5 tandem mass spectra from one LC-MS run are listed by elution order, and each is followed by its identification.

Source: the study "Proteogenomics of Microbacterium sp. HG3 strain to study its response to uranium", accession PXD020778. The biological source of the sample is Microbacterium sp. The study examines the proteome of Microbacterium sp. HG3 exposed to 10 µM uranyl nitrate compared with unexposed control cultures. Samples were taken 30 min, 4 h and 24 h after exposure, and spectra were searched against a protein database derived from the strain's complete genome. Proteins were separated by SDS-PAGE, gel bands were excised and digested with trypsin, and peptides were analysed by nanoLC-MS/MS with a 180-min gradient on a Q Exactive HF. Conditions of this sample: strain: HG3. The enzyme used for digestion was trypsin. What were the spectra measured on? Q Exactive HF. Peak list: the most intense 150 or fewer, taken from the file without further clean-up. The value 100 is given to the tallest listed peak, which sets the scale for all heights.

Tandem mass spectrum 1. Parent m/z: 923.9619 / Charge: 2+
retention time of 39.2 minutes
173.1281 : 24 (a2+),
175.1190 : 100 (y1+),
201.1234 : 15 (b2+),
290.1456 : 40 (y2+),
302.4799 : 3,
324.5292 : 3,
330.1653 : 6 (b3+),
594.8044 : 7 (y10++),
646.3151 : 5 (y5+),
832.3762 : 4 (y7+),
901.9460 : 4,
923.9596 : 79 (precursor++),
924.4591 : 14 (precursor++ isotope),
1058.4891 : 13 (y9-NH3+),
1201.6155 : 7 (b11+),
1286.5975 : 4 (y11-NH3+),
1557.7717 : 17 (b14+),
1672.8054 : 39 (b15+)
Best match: TVETLDISRGEINEDR, fairly confident

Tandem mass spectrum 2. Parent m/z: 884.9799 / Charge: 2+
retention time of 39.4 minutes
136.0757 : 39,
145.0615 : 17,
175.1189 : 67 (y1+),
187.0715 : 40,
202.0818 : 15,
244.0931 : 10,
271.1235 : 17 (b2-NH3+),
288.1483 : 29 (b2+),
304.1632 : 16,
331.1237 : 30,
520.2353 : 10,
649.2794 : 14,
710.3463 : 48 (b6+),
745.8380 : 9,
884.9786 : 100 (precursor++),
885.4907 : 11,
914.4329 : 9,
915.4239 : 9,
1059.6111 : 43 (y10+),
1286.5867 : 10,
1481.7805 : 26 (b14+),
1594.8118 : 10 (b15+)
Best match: MRHGLDTISVTGNVLR, fairly confident
Probable co-eluting peptide: SGGEYSDQPLQPPRPDYDESEER (3+, m/z 884.39): b2+ 145.06, b3+ 202.08, y2+ 304.16, b4+ 331.12, y4+ 520.24, y5+ 649.28

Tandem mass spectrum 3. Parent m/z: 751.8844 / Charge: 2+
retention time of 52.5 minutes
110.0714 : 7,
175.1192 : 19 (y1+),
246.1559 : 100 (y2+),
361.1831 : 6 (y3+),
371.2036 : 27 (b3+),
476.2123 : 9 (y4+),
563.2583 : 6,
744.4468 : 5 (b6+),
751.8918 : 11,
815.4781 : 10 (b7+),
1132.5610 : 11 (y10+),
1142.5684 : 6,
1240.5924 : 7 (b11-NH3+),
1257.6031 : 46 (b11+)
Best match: RVDFLIAPDDDAR, confident

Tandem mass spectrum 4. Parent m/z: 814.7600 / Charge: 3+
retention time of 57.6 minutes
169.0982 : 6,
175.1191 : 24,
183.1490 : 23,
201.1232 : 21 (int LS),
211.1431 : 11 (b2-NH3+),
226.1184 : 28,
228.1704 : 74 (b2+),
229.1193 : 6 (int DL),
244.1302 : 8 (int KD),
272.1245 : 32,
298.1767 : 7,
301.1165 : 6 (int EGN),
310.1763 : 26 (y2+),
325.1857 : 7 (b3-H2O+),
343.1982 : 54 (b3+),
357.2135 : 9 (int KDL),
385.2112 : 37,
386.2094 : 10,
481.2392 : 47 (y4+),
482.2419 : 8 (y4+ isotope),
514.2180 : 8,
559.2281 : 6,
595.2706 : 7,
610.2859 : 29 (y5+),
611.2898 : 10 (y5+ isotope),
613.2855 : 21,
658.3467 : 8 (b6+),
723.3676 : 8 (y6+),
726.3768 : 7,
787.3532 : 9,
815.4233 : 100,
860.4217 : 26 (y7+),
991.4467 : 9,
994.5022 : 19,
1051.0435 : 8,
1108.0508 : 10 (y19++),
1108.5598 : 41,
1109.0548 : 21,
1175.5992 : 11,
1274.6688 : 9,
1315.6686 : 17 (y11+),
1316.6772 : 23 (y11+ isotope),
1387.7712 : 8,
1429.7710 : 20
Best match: VKDLSDDQLIALRDHIEGNYK, fairly confident

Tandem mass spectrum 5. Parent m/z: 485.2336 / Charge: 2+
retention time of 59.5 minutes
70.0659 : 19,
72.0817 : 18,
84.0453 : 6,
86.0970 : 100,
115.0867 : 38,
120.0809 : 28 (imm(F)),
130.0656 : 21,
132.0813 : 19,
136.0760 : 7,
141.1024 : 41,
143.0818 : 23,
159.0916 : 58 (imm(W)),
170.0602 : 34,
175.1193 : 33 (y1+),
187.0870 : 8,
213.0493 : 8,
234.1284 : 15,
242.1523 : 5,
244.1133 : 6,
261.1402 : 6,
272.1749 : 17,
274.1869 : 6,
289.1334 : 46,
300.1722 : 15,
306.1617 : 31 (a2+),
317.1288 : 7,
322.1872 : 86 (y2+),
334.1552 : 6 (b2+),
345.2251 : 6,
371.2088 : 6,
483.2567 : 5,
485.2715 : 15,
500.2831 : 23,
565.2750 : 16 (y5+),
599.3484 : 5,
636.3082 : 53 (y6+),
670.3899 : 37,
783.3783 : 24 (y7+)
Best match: WFAAGDFR, confident